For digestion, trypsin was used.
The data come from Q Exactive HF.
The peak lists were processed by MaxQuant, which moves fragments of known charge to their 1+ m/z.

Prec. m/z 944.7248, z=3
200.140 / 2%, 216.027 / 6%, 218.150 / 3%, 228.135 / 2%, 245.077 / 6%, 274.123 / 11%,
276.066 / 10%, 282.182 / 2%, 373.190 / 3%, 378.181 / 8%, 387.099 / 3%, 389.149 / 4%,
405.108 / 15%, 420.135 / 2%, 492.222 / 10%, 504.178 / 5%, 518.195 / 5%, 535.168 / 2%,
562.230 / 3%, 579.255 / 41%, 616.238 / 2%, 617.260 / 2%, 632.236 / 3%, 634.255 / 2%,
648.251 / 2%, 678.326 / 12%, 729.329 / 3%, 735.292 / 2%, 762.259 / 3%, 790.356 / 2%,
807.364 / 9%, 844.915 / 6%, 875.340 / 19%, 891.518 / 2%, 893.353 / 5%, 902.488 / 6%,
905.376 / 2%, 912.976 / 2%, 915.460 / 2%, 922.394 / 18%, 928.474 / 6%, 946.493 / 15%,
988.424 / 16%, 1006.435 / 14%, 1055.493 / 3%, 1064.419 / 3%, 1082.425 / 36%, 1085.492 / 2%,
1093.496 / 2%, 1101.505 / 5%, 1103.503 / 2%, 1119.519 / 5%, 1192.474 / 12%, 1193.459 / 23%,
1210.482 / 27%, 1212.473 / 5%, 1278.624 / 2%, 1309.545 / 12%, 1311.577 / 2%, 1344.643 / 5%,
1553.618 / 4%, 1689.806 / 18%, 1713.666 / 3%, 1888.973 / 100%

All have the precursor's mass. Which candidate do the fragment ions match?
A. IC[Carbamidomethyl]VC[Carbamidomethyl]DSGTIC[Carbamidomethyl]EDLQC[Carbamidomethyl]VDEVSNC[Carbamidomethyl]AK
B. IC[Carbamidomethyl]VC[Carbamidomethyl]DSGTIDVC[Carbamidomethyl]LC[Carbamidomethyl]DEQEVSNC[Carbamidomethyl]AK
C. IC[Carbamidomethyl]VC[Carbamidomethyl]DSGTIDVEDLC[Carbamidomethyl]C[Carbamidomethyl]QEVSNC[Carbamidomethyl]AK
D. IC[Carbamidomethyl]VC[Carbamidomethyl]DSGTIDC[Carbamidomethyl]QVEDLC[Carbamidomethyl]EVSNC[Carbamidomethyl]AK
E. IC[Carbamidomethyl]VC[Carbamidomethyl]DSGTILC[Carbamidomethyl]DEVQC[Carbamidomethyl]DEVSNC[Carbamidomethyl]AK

Option: E; peptide: IC[Carbamidomethyl]VC[Carbamidomethyl]DSGTILC[Carbamidomethyl]DEVQC[Carbamidomethyl]DEVSNC[Carbamidomethyl]AK. A count of matched b and y ions gives 14 for A, 12 for B, 12 for C, 12 for D and 18 for E.

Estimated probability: 99%
Fragment ions: 579.255 y5, 1082.425 y9, 1210.482 y10, 1193.459 y10-NH3, 875.340 b8-H2O, 922.394 y8, 988.424 b9-H2O, 405.108 C[Carbamidomethyl]DE internal, 1006.435 b9, 1192.474 y10-H2O, 678.326 y6, 1309.545 y11, 274.123 b2, 492.222 y4, 276.066 C[Carbamidomethyl]D internal, 807.364 y7, 378.181 y3, 245.077 DE internal, 504.178 C[Carbamidomethyl]DEV internal, 518.195 LC[Carbamidomethyl]DE internal, 893.353 b8, 1101.505 b10-H2O, 1119.519 b10, 1553.618 y13, 389.149 LC[Carbamidomethyl]D internal, 387.099 C[Carbamidomethyl]DE-H2O internal, 373.190 b3, 1713.666 y14, 218.150 y2, 1064.419 y9-H2O, 562.230 y5-NH3, 535.168 C[Carbamidomethyl]VC[Carbamidomethyl]D internal, 420.135 C[Carbamidomethyl]VC[Carbamidomethyl] internal, 648.251 b5, 905.376 y8-NH3, 228.135 VQ internal, 200.140 y2-H2O